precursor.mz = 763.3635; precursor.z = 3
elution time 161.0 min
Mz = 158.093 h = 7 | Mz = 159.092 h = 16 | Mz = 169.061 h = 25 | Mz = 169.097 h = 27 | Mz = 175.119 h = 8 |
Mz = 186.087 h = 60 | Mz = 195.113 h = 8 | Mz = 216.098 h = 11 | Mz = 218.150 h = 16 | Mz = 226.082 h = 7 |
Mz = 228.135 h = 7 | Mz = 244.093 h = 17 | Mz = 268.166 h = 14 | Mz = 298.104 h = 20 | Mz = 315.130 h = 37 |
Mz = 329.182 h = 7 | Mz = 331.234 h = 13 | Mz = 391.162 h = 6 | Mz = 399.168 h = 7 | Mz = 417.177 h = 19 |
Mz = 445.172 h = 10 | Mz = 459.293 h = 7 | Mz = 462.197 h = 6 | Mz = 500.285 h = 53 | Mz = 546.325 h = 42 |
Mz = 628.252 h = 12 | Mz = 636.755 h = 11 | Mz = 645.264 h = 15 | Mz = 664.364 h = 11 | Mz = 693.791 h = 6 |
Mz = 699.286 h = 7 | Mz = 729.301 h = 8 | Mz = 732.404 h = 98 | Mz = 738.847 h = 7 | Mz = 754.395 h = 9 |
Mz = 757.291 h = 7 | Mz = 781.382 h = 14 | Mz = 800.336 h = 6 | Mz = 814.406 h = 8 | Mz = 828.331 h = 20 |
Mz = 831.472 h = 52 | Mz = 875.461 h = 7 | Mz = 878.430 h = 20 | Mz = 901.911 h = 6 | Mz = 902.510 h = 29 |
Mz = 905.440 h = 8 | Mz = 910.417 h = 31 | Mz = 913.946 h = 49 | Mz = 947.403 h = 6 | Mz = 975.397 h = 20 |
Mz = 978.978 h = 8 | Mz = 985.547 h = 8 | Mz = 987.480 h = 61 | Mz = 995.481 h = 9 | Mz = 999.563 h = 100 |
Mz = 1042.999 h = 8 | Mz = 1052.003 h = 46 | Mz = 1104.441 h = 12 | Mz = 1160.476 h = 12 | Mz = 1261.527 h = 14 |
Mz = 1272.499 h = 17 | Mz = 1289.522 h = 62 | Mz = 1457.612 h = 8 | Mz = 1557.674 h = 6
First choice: ANEFAERC(nem)NEPAVWSQLAK - 99%
PTMs: N-ethylmaleimide on C8; Monoisotopic mass: 2287.0692 Da; Mass error: -0.2 ppm; Backbone bonds with an ion: 13 of 18; Taxon: Drosophila melanogaster; Precursor neutral mass: 2287.069 Da; Order not shown by the fragments: A1-N2, E6-N9, A18-K19
Annotation: y2 (218.150); y3 (331.234); y4 (459.293); y5 (546.325); y6 (732.404); y7 (831.472); y8 (902.510); y9 (999.563); y9++ (500.285); y14++ (878.430); y15++ (913.946); y16++ (987.480); y17++ (1052.003); b2 (186.087); b3 (315.130); b4 (462.197); b9 (1160.476); b10 (1289.522); b10++ (645.264); b11++ (693.791); b12 (1457.612); y15-NH3++ (905.440); y17-H2O++ (1042.999); b2-NH3 (169.061); b3-NH3 (298.104); b4-NH3 (445.172); b10-NH3 (1272.499); b10-NH3++ (636.755); a2 (158.093); a10 (1261.527); int PA (169.097); int SQ (216.098); int NE-H2O (226.082); int NE (244.093); int PAV (268.166); int SQL (329.182); int NEF (391.162); int ERC(nem)N (628.252); immonium W (159.092)

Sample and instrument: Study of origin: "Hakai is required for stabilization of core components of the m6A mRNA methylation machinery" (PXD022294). The material is from Drosophila melanogaster. Recorded for this sample: strain: S2R+; material: cells; genotype: control knockdown (lacZ dsRNA). Protease: trypsin. Fragmentation was carried out by HCD, with Q Exactive Plus as the instrument.